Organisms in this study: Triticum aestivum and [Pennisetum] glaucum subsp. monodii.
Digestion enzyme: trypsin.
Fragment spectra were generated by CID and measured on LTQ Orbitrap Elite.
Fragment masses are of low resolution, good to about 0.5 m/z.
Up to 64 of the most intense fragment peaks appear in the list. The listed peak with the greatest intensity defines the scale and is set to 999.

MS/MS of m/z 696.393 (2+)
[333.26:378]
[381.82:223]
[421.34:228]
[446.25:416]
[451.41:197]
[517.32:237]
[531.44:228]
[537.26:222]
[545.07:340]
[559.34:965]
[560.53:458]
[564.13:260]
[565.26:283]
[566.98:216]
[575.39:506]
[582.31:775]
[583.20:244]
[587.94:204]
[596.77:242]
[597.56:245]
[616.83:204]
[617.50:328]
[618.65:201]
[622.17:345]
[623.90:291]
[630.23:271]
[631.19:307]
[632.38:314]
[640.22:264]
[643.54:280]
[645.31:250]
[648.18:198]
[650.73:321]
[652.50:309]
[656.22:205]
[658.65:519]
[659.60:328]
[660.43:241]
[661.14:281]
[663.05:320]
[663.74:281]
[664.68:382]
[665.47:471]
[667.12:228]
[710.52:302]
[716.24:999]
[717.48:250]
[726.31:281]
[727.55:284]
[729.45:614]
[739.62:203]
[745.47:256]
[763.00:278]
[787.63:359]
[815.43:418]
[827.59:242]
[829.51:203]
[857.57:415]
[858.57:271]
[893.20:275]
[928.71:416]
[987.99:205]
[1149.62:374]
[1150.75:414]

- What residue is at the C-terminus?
  Lysine, i.e. K.

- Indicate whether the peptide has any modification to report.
  No reportable modification.

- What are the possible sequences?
  EIYEQAVILSVK (99%)

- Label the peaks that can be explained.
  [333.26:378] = y3
[381.82:223] = unknown
[421.34:228] = unknown
[446.25:416] = y4
[451.41:197] = unknown
[517.32:237] = unknown
[531.44:228] = unknown
[537.26:222] = unknown
[545.07:340] = unknown
[559.34:965] = y5
[560.53:458] = y5 iso1
[564.13:260] = unknown
[565.26:283] = unknown
[566.98:216] = unknown
[575.39:506] = y10++
[582.31:775] = unknown
[583.20:244] = unknown
[587.94:204] = unknown
[596.77:242] = unknown
[597.56:245] = unknown
[616.83:204] = unknown
[617.50:328] = unknown
[618.65:201] = unknown
[622.17:345] = unknown
[623.90:291] = unknown
[630.23:271] = unknown
[631.19:307] = unknown
[632.38:314] = unknown
[640.22:264] = unknown
[643.54:280] = unknown
[645.31:250] = b5-H2O
[648.18:198] = unknown
[650.73:321] = unknown
[652.50:309] = unknown
[656.22:205] = unknown
[658.65:519] = unknown
[659.60:328] = unknown
[660.43:241] = unknown
[661.14:281] = unknown
[663.05:320] = unknown
[663.74:281] = unknown
[664.68:382] = unknown
[665.47:471] = unknown
[667.12:228] = unknown
[710.52:302] = unknown
[716.24:999] = unknown
[717.48:250] = unknown
[726.31:281] = unknown
[727.55:284] = unknown
[729.45:614] = y7
[739.62:203] = unknown
[745.47:256] = unknown
[763.00:278] = unknown
[787.63:359] = unknown
[815.43:418] = unknown
[827.59:242] = unknown
[829.51:203] = unknown
[857.57:415] = y8
[858.57:271] = y8 iso1
[893.20:275] = unknown
[928.71:416] = unknown
[987.99:205] = unknown
[1149.62:374] = y10
[1150.75:414] = unknown

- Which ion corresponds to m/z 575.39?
  The ion at m/z 575.39 is y10++, corresponding to the last 10 residues (YEQAVILSVK), charge 2+.

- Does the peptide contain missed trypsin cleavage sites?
  None were missed.